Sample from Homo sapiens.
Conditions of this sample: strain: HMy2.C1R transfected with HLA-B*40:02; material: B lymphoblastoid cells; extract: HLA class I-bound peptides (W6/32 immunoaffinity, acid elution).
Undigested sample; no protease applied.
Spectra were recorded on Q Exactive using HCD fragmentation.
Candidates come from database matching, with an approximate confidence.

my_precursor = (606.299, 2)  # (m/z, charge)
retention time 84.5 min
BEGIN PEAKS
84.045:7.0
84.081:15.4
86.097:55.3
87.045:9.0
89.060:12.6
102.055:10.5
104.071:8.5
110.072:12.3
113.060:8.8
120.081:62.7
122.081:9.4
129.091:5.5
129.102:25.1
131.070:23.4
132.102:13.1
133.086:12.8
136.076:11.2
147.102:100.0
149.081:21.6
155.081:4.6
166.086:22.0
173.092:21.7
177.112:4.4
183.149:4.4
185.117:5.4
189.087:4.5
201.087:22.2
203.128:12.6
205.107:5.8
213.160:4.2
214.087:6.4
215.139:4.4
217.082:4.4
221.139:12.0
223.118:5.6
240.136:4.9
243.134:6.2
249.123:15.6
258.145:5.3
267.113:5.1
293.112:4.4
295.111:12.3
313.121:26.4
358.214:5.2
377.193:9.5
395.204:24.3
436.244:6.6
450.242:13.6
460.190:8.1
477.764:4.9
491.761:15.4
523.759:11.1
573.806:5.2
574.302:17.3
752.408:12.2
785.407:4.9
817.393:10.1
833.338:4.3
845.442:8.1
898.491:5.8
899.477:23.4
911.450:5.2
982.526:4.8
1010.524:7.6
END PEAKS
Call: KEHPIFFM(ox)F
Assignment confidence: 0.99
Mods: oxidation on M8
Chemical formula: C60H82N12O13S
Calculated mass: 1210.5845 Da
Intensity explained: 45%
Cleavages seen: 5 of 8
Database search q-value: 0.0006
Source protein: GPI-anchor transamidase component PIGU (PIGU, Q9H490)
Residues: 309-317
Measured neutral mass: 1210.583 Da
Stretches of unproven order: K1-E2, P4-F6
Peaks accounted for:
ion	m/z
y1	166.086
y2	313.121
y3	460.190
y6	817.393
b2	258.145
b3	395.204
b6	752.408
b7	899.477
b7++	450.242
b8++	523.759
y2-CH4SO	249.123
y2-H2O	295.111
b2-H2O	240.136
b3-H2O	377.193
parent-CH4SO++	574.302
internal PIF	358.214
imm. E-H2O	84.045
imm. K-NH3	84.081
imm. L/I	86.097
imm. E	102.055
imm. H	110.072
imm. F	120.081
Probable co-eluting peptide: AEVDKLELM(ox)F, 2+, precursor 605.81. Ions: b2 201.087, b7 785.407, b8 898.491, y7 911.450, y8 1010.524